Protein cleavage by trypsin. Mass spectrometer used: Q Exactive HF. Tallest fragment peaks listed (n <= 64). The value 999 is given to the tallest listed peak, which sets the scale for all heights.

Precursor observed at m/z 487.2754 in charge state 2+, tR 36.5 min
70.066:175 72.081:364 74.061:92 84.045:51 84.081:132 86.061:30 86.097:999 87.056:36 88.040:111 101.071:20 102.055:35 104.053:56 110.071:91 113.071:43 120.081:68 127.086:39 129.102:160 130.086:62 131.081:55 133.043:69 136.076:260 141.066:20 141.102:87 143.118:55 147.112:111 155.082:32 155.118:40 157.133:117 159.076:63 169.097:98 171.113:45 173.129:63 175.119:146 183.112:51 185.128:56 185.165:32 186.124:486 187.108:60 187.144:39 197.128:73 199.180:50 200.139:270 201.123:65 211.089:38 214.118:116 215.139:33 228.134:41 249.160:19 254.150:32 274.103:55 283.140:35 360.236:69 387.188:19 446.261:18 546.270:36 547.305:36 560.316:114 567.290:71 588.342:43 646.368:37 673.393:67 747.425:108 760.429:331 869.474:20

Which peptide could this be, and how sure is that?
NVSISNIAR - 95%

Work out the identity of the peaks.
y1 +R: 175.119
y5: 560.316
y6 +I: 673.393
y7 +S: 760.429
b2 +NV: 214.118
b3-H2O: 283.140
a1: 87.056
a2: 186.124
internal IA-CO: 157.133
internal VS-H2O: 169.097
internal SI-CO: 173.129
internal SI-H2O: 183.112
internal IA: 185.128
internal VS: 187.108
internal NI-CO: 200.139
internal SI: 201.123
internal NI: 228.134
immonium V: 72.081
immonium L/I: 86.097

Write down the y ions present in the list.
y1, y5, y6 and y7.

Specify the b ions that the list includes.
b2.